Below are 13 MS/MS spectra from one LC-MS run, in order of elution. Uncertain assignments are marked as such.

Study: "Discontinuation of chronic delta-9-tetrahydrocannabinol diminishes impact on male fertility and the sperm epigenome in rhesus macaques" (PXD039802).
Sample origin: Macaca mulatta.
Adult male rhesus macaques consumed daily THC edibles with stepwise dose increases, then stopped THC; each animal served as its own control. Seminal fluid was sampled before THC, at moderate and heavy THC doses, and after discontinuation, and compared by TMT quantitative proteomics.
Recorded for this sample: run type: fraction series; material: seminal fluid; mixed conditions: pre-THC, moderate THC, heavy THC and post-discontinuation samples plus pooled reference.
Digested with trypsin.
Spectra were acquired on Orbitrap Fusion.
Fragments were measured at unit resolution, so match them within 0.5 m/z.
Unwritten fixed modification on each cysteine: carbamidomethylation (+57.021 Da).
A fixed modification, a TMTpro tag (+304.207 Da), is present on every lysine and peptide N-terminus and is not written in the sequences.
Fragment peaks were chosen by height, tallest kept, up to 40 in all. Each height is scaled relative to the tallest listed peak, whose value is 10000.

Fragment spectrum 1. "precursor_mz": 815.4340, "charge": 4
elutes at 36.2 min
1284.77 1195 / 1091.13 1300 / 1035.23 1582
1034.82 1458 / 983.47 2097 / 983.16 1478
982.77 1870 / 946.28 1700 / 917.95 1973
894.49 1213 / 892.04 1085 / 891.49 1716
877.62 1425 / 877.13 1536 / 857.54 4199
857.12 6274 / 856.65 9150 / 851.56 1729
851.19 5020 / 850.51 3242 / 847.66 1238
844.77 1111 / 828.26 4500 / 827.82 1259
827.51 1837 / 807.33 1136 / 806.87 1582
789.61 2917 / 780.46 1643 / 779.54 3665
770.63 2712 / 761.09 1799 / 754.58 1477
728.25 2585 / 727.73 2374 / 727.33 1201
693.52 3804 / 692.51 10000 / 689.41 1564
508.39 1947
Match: KGGQVHHGTQNPSQDQGNSPSGK at M+1 0.65 / KGGQVHHGTQNPSQDQGN[Deamidated]SPSGK 0.10 / KGGQ[Deamidated]VHHGTQNPSQDQGNSPSGK 0.05
Ion assignments (best match):
  508.39 y2+
  692.51 y4+
  779.54 y5+
  877.13 b11++
  689.41 b14+++
  727.73 y18+++ or b15+++
  693.52 y4+ 13C
  780.46 y5+ 13C

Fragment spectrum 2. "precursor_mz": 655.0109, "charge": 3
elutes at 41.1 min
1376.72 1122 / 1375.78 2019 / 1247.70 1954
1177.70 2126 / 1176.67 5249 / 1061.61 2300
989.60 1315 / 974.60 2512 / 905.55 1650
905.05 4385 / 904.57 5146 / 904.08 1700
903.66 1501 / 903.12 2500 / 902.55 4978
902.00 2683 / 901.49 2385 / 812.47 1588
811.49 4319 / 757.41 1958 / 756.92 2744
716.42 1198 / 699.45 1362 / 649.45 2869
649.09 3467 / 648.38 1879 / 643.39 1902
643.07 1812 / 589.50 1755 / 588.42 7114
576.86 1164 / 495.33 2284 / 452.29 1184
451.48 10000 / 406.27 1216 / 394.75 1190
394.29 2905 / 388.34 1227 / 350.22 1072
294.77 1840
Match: SQQYYSN[Deamidated]AQHK 0.98
Intensity explained: 67%
Ion assignments:
  451.48 y1+
  588.42 y2+
  294.77 y2++
  716.42 y3+
  394.29 y4++
  902.55 y5+
  989.60 y6+
  495.33 y6++
  576.86 y7++
  648.38 b3+
  811.49 b4+
  406.27 b4++
  974.60 b5+
  1061.61 b6+
  1176.67 b7+
  1247.70 b8+
  1375.78 b9+
  756.92 b10++
  699.45 y3-NH3+
  649.09 precursor-H2O+++
  452.29 y1+ 13C
  589.50 y2+ 13C
  812.47 b4+ 13C
  1177.70 b7+ 13C
  1376.72 b9+ 13C

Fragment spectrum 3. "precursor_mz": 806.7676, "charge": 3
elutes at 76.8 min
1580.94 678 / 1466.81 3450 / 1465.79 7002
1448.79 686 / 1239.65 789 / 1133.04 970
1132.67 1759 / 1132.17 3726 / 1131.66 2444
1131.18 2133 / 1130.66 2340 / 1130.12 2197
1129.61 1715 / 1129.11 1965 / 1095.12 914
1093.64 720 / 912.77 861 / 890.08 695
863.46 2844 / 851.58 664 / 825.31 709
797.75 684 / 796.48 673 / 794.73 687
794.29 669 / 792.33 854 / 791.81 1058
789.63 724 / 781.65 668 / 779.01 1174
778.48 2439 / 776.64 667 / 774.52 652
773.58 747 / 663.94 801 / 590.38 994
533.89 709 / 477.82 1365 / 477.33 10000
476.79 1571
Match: TKN[Deamidated]LLFNDNTECLAR 0.80
Ion assignments:
  863.46 y7+
  1239.65 y10+
  1465.79 y12+
  1580.94 y13+
  477.33 b3++
  533.89 b4++
  590.38 b5++
  663.94 b6++
  778.48 b8++
  1448.79 y12-NH3+
  1466.81 y12+ 13C

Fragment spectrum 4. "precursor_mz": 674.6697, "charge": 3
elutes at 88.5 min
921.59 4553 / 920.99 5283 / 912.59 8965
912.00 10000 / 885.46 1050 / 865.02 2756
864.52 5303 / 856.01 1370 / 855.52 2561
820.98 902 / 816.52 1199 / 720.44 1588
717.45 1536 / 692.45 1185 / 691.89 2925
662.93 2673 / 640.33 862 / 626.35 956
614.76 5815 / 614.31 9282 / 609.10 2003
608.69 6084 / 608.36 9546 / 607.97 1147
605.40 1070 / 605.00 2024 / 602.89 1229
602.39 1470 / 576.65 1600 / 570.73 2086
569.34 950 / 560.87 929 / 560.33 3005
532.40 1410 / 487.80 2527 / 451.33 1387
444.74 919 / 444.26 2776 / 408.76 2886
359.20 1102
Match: AAQAAVASYNMGSNSLY 0.90
Intensity explained: 35%
Ion assignments:
  640.33 y6+
  885.46 y8+
  717.45 b5+
  816.52 b6+
  487.80 b8++
  569.34 b9++
  626.35 b10++
  691.89 b11++
  720.44 b12++
  820.98 b14++
  864.52 b15++
  920.99 b16++
  560.33 b9-H2O++
  855.52 b15-H2O++
  912.00 b16-H2O++

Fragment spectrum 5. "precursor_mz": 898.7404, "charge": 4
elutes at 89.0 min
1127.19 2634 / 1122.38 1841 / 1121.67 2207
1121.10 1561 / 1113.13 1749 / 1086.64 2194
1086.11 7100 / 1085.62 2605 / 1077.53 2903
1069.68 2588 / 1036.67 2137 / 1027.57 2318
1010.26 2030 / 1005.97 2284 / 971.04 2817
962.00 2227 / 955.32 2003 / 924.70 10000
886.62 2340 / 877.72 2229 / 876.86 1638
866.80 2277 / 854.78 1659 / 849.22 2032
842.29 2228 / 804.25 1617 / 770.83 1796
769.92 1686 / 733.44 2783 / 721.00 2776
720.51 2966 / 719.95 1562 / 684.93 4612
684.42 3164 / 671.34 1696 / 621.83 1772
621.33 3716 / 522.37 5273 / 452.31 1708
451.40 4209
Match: TQGGSQTNYVLQTEELVANKQQN[Deamidated]K 0.35 / TQGGSQTN[Deamidated]YVLQTEELVANKQQNK 0.10 / TQGGSQTNYVLQTEELVAN[Deamidated]KQQNK 0.10 / TQGGSQTNYVLQTEELVANKQ[Deamidated]QNK 0.05
Ion assignments (best match):
  451.40 y1+
  684.93 y6++
  720.51 y7++
  769.92 y8++
  1005.97 y12++
  621.33 b9++
  842.29 b13++
  971.04 b15++
  1027.57 b16++
  1077.53 b17++
  962.00 b15-H2O++
  452.31 y1+ 13C

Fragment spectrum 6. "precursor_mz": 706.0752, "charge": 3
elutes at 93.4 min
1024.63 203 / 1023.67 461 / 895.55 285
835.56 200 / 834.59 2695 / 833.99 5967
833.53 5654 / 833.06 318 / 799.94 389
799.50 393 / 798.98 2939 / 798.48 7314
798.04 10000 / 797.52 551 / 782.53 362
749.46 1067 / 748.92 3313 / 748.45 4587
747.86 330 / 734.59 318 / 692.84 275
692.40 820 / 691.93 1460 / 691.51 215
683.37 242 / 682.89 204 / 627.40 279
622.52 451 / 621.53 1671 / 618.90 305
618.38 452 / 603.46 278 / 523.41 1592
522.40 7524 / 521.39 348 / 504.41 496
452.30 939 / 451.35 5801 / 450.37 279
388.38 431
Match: TNYVLQTEELVAK 0.99
Intensity explained: 61%
Ion assignments:
  451.35 y1+
  522.40 y2+
  621.53 y3+
  734.59 y4+
  683.37 b3+
  782.53 b4+
  895.55 b5+
  1023.67 b6+
  627.40 b8++
  691.93 b9++
  748.45 b10++
  798.04 b11++
  833.53 b12++
  504.41 y2-H2O+
  603.46 y3-H2O+
  618.38 b8-H2O++
  682.89 b9-H2O++
  452.30 y1+ 13C
  523.41 y2+ 13C
  622.52 y3+ 13C
  1024.63 b6+ 13C

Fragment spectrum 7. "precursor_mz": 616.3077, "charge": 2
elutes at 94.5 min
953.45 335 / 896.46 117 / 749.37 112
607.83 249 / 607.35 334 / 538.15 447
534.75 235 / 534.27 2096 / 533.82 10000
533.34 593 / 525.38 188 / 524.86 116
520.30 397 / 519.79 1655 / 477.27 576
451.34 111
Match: GSWNM[Oxidation]GIF 0.90
Intensity explained: 3%
Ion assignments:
  749.37 b4+
  896.46 b5+
  953.45 b6+

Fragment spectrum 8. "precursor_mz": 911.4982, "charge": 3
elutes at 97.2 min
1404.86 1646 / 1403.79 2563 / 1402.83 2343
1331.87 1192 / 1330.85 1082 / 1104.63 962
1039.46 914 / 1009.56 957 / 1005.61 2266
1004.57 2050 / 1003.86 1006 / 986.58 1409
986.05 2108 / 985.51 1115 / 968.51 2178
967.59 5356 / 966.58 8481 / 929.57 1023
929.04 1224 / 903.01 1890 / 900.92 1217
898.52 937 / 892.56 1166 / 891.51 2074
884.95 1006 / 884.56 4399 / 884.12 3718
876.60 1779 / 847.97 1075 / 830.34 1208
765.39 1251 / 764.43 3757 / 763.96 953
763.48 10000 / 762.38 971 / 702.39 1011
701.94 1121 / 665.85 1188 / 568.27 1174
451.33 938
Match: FM[Oxidation]PAAQPPELPEVELPTNK 0.90
Intensity explained: 53%
Ion assignments:
  451.33 y1+
  763.48 y4+
  876.60 y5+
  1005.61 y6+
  1104.63 y7+
  1330.85 y9+
  665.85 y9++
  884.12 y13++
  966.58 b6+
  1402.83 b10+
  701.94 b10++
  929.04 b14++
  985.51 b15++
  967.59 b6+ 13C
  1403.79 b10+ 13C

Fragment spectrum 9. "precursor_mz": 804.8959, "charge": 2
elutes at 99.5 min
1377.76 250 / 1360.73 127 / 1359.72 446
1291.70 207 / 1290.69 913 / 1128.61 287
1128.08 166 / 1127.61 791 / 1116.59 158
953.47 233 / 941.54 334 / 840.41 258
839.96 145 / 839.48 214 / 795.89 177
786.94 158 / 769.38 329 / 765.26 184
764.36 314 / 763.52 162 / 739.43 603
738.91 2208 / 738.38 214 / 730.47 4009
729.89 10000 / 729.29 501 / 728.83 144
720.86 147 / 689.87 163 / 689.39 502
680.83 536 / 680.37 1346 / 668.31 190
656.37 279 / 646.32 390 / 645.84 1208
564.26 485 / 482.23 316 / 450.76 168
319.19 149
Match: STYLGDWYSVN 0.90
Intensity explained: 16%
Ion assignments:
  319.19 y3+
  482.23 y4+
  840.41 y7+
  953.47 y8+
  656.37 b3+
  769.38 b4+
  941.54 b6+
  1127.61 b7+
  1290.69 b8+
  1377.76 b9+
  1359.72 b9-H2O+
  1291.70 b8+ 13C
  1360.73 b9-H2O+ 13C

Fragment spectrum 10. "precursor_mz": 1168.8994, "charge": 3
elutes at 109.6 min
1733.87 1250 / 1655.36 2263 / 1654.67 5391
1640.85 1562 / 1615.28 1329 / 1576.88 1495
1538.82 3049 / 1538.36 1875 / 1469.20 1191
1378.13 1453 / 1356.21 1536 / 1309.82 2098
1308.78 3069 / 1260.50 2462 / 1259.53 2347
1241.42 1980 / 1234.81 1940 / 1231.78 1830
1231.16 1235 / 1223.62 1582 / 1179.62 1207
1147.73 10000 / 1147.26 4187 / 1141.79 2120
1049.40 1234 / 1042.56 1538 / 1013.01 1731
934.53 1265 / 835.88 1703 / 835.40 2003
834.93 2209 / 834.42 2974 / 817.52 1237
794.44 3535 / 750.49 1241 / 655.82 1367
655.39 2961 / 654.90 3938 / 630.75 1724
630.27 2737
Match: ESSWPQGFGQLTQLGM[Oxidation]EQHYELGEYIR at M+1 0.30 / ESSWPQGFGQLTQLGM[Oxidation]EQ[Deamidated]HYELGEYIR 0.10 / ESSWPQGFGQLTQ[Deamidated]LGM[Oxidation]EQHYELGEYIR 0.10 / ESSWPQGFGQ[Deamidated]LTQLGM[Oxidation]EQHYELGEYIR 0.05
Ion assignments (best match):
  750.49 y6+
  1042.56 y8+
  1179.62 y9+
  1640.85 y13+
  794.44 b4+
  1223.62 b8+
  1231.78 b19++
  1378.13 b21++

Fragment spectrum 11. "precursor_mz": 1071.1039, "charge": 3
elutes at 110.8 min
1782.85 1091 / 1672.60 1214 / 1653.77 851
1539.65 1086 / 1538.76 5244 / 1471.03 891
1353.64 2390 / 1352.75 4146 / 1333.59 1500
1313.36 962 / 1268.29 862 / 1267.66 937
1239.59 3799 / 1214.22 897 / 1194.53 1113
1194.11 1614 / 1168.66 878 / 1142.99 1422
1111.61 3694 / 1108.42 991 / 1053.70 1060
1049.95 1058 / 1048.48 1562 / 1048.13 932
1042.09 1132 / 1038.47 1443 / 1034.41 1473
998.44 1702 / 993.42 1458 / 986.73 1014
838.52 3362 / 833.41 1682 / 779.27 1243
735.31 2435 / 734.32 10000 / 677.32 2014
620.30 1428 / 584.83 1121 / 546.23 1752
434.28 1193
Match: ECMLCLGALWDECCDCVGMCNPR at M+1 0.99
Intensity explained: 76%
Ion assignments:
  546.23 y4+
  677.32 y5+
  734.32 y6+
  833.41 y7+
  993.42 y8+
  1108.42 y9+
  779.27 y12++
  1672.60 y13+
  986.73 y15++
  434.28 b1+
  838.52 b4+
  998.44 b5+
  1111.61 b6+
  1168.66 b7+
  584.83 b7++
  1239.59 b8+
  620.30 b8++
  1352.75 b9+
  1538.76 b10+
  1653.77 b11+
  1782.85 b12+
  1267.66 b18++
  735.31 y6+ 13C
  1353.64 b9+ 13C
  1539.65 b10+ 13C

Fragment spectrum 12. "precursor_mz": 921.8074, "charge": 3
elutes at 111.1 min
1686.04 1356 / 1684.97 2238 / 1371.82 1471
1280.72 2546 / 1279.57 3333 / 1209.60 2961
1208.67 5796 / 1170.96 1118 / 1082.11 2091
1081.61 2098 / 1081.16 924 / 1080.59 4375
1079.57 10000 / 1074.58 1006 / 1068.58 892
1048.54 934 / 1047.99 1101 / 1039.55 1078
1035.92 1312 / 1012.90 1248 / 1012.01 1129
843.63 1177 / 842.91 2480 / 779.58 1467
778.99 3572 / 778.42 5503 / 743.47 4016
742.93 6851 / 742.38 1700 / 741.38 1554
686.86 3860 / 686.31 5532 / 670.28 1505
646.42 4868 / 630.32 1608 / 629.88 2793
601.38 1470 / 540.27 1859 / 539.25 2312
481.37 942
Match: LEVPTDGNAGLLAEPQIAMFCGR 0.90
Intensity explained: 72%
Ion assignments:
  539.25 y4+
  670.28 y5+
  741.38 y6+
  1079.57 y9+
  1208.67 y10+
  1279.57 y11+
  646.42 b3+
  743.47 b4+
  601.38 b9++
  629.88 b10++
  1371.82 b11+
  686.31 b11++
  742.93 b12++
  778.42 b13++
  1684.97 b14+
  842.91 b14++
  1012.01 b17++
  1047.99 b18++
  1080.59 y9+ 13C
  1209.60 y10+ 13C
  1280.72 y11+ 13C
  1686.04 b14+ 13C

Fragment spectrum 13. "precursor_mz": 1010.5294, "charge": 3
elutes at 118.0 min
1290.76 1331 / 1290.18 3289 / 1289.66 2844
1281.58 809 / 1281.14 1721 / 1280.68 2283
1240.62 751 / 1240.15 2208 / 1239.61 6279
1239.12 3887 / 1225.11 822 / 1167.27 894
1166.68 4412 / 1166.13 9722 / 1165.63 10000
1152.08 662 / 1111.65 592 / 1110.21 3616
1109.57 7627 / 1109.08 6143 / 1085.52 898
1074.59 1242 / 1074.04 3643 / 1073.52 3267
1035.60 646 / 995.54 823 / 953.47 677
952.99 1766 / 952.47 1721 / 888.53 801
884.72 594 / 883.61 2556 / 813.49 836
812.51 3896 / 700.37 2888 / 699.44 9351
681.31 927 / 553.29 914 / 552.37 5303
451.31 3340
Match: LHDVN[Deamidated]SDGFLDEQELEALFTK 0.50 / LHDVNSDGFLDEQELEALFTK at M+1 0.30
Ion assignments (best match):
  451.31 y1+
  552.37 y2+
  699.44 y3+
  812.51 y4+
  883.61 y5+
  1073.52 y16++
  888.53 b13++
  952.99 b14++
  1109.57 b17++
  1166.13 b18++
  1239.61 b19++
  1290.18 b20++
  995.54 y6-NH3+
  1281.14 b20-H2O++
  553.29 y2+ 13C
  700.37 y3+ 13C
  813.49 y4+ 13C
  884.72 y5+ 13C